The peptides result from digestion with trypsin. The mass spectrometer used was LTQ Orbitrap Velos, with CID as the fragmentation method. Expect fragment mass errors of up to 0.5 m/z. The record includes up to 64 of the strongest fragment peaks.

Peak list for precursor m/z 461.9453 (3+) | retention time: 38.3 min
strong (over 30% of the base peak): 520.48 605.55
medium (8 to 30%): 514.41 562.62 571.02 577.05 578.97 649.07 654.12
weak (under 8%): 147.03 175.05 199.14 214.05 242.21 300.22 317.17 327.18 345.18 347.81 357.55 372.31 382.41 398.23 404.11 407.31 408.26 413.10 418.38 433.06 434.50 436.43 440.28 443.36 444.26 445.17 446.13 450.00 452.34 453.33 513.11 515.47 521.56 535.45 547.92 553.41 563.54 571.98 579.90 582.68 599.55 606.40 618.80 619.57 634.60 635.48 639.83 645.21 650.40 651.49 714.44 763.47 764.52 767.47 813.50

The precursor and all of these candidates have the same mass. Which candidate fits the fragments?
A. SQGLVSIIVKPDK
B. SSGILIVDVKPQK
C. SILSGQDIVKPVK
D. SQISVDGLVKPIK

Select B (SSGILIVDVKPQK).

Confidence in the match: confident, 99%
Peak labels: 605.55 y11++, 520.48 y9++, 649.07 y12++, 577.05 y10++, 300.22 y5++, 317.17 a4+, 407.31 y7++, 345.18 b4+, 175.05 b2+, 714.44 y6+, 440.28 b5-H2O+